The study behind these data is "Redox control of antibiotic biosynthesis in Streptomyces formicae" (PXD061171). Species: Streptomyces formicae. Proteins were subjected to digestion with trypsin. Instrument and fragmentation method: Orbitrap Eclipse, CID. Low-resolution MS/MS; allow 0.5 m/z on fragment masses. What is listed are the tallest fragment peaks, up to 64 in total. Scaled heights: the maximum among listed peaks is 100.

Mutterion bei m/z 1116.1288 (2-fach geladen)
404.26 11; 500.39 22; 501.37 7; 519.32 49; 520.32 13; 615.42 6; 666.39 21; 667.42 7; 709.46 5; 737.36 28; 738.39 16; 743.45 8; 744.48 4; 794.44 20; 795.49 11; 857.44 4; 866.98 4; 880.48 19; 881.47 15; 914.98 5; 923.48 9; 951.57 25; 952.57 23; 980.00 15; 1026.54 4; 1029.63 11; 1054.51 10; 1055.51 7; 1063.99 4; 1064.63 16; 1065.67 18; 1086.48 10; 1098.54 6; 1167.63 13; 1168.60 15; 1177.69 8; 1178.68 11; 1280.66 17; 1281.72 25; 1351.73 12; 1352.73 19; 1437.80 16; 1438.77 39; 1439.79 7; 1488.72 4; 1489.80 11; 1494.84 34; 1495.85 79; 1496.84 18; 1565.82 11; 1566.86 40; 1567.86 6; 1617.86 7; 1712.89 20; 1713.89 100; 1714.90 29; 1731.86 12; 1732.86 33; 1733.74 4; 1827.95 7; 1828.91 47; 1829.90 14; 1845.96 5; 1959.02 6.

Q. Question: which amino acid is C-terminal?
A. Arginine (R)

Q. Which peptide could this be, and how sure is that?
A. (tmtpro)-VDFAGPYLLAHQDLLVR
Assignment confidence: 99%

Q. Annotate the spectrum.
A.
ion	m/z
b13-H2O	1713.89
b2	519.32
y13	1494.84
b4	737.36
y8	951.57
y4	500.39
b3	666.39
b5	794.44
y15	1712.89
y7	880.48
b9	1280.66
b4 isotope	738.39
y9	1064.63
y12	1437.80
b2 isotope	520.32
b8	1167.63
b13	1731.86
b10	1351.73
b1	404.26
y14	1565.82
b5 isotope	795.49
b7	1054.51
y10	1177.69
y6	743.45
b3 isotope	667.42
b7 isotope	1055.51
y5	615.42
a4	709.46
y6 isotope	744.48
b11	1488.72
a7	1026.54

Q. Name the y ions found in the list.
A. y4, y5, y6, y7, y8, y9, y10, y12, y13, y14 and y15.

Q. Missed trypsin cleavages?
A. No.

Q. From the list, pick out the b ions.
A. b1, b2, b3, b4, b5, b7, b8, b9, b10, b11 and b13.